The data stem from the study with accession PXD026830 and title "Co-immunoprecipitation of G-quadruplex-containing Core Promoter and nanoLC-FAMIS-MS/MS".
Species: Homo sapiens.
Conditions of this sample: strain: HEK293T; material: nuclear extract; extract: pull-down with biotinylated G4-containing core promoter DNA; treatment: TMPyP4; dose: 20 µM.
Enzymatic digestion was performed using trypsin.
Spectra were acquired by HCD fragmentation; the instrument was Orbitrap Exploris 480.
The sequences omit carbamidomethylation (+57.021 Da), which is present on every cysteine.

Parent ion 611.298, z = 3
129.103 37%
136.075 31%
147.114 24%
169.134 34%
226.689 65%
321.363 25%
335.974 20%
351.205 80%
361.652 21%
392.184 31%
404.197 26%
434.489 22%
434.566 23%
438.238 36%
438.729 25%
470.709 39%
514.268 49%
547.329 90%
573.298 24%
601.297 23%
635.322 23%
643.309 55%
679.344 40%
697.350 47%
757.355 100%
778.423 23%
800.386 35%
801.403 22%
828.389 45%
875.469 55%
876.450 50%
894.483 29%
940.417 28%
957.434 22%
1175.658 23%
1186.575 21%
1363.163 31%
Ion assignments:
- 129.103: y1-H2O
- 136.075: imm. Y
- 147.114: y1
- 438.238: y3
- 470.709: b8-NH3^2
- 514.268: b4
- 643.309: b5
- 679.344: y6
- 757.355: b6
- 828.389: b7
- 875.469: y8
- 957.434: b8
Call: LREDENAEPVGT(-18.01)TYQK (weak); else LREDENAEPVGTT(-18.01)YQK (weak)
Too few site-determining ions to place the modification firmly.
Source protein: Drebrin (DBN1, Q16643) | Protein positions: 150-165 | Organism: Homo sapiens | Observed mass: 1830.872 Da